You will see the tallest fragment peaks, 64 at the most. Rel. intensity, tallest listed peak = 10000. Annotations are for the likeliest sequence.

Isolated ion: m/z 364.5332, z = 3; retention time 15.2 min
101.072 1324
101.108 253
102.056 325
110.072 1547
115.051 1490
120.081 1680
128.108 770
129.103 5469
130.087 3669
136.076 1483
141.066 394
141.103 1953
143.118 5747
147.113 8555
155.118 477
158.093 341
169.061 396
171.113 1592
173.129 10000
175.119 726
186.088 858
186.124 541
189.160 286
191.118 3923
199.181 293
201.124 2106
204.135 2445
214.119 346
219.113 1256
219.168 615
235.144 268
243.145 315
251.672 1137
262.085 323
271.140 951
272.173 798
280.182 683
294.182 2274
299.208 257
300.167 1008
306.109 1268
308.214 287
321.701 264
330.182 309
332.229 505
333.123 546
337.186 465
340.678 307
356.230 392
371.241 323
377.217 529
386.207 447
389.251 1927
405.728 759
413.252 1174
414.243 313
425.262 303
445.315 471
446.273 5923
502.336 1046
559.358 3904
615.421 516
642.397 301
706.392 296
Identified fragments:
101.108,immonium K
129.103,y1-H2O
130.087,y1-NH3
143.118,int VA-CO
147.113,y1
158.093,int AN-CO
171.113,int VA
173.129,a2
186.088,int AN
186.124,y2-H2O
201.124,b2
204.135,y2
262.085,int NM(+15.99)
272.173,int K(+114.04)G-CO
280.182,y4^2+
300.167,int K(+114.04)G
333.123,int ANM(+15.99)
356.230,int IK(+114.04)
386.207,b4
413.252,int IK(+114.04)G
446.273,y3
559.358,y4
642.397,y5-CH4SO
706.392,y5
Call: TVANM(+15.99)IK(+114.04)GK
Posterior probability: 99%
Not ruled out: -
PTMs: oxidation on M5 and a diglycine remnant of ubiquitin on K7 | Elemental formula: C45H82N14O15S | Calculated monoisotopic mass: 1090.5805 Da | Bond coverage: 6 of 8 | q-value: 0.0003 | Source protein: S-phase kinase-associated protein 1 (SKP1, P63208) | Organism: Homo sapiens | Order taken from the database: T1-V2, A3-N4

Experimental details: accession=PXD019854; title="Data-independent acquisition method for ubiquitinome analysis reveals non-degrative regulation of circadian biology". Sampled organism(s): Homo sapiens. Digestion protease: trypsin. Note that the data were acquired on Q Exactive with HCD fragmentation.